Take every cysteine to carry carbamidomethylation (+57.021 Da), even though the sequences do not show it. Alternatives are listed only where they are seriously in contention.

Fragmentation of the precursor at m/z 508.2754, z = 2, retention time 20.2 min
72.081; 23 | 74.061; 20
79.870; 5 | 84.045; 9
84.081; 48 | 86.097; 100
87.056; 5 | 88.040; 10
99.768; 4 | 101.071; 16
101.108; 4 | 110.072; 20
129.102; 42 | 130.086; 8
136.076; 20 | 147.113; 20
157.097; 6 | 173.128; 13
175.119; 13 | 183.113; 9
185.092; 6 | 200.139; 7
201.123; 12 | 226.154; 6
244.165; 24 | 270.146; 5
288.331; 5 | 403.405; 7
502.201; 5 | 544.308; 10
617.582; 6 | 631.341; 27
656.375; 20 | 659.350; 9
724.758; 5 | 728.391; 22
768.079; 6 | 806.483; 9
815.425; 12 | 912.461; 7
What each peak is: immonium T (74.061); immonium Q-NH3 (84.045); immonium K-NH3 (84.081); immonium L/I (86.097); immonium Q (101.071); immonium K (101.108); y1-H2O (129.102); y1-NH3 (130.086); y1 (147.113); int SP-CO (157.097); a2 (173.128); b2-H2O (183.113); int SP (185.092); b2 (201.123); y2-H2O (226.154); y2 (244.165); b3-H2O (270.146); y5 (544.308); y6 (631.341); y7 (728.391); y8 (815.425)
Assignment: ISSPSATQPK (confidence 99%)
Matched intensity: 69% | Order not fixed by the main ion series: I1-S2, A6-Q8

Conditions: This sample is of Schistosoma mansoni origin. Conditions of this sample: material: esophageal fragment; time: adult, 45 days after mouse infection. The enzyme used for digestion was trypsin.